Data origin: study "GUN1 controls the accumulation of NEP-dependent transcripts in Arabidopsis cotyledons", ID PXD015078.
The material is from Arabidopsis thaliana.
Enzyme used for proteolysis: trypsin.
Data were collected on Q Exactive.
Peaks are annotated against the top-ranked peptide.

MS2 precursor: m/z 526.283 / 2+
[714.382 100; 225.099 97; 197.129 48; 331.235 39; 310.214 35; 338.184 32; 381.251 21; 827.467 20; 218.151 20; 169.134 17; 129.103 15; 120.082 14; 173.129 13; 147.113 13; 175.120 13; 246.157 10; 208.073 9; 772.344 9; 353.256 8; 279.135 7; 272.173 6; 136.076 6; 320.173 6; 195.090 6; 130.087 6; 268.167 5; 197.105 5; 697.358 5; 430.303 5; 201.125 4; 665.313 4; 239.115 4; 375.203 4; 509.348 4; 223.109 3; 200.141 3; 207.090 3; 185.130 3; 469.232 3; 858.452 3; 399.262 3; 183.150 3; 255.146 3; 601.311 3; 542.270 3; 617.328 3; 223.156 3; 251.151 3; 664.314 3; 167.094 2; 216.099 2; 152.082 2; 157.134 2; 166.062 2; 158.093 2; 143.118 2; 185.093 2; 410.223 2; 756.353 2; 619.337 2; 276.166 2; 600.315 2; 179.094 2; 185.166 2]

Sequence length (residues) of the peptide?
9 residues in total.

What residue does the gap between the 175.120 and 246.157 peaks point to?
They sit 71.037 apart, and that matches alanine (A) (residue mass 71.037).

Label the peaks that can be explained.
y1 +R 175.12
y2 +A 246.16
y3 +E 375.20
y5 +LE 617.33
y6 +P 714.38
y7 +I 827.47
b2 +SH 225.10
b3 +I 338.18
y1-NH3 158.09
y6-NH3 697.36
b2-H2O 207.09
b3-H2O 320.17
a2 197.11
internal HI-CO 223.16
internal HI 251.15
internal PLEE 469.23

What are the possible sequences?
SHIPLEEAR - almost certain